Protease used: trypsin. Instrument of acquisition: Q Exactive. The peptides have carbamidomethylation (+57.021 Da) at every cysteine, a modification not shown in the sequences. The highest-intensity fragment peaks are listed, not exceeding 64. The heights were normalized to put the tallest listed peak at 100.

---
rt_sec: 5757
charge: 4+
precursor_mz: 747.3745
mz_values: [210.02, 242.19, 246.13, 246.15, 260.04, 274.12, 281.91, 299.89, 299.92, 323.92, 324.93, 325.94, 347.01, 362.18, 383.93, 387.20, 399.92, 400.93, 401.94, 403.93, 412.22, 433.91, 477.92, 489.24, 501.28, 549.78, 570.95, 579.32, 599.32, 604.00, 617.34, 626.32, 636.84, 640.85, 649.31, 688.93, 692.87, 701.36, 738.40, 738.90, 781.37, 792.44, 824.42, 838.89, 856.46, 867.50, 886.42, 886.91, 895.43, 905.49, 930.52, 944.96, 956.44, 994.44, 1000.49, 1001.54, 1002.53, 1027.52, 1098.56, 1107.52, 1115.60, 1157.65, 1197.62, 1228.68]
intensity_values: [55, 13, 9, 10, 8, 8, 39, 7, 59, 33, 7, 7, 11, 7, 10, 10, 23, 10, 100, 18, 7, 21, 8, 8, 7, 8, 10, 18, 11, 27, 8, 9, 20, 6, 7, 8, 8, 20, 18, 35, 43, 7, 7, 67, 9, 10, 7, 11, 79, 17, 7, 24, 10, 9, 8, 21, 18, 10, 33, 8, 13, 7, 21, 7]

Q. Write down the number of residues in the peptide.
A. The peptide is 27 residues long.

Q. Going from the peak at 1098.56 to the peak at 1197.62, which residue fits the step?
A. The distance between the peaks is 99.06, which fits the residue mass of valine (V), 99.07.

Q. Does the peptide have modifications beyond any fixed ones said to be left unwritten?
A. None.

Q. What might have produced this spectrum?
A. KIPSLNVDCAVLDCEDGVAANKKNEAR (high, 99%)

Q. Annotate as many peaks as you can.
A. y2 at 246.15, y4 at 489.24, y5 at 617.34, y8 at 930.52, y9 at 1001.54, y9++ at 501.28, y11 at 1157.65, y11++ at 579.32, y12++ at 636.84, y13++ at 701.36, y14++ at 781.37, y15++ at 838.89, y16++ at 895.43, y17++ at 944.96, b2 at 242.19, b8 at 867.50, b9 at 1027.52, b10 at 1098.56, b10++ at 549.78, b11 at 1197.62, b11++ at 599.32, y16-H2O++ at 886.42, y16-NH3++ at 886.91, internal PSLN at 412.22

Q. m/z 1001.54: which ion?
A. m/z 1001.54 is due to y9, that is, the last 9 residues (AANKKNEAR), charge 1+.

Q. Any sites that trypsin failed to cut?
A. 3 (after K1, K22 and K23).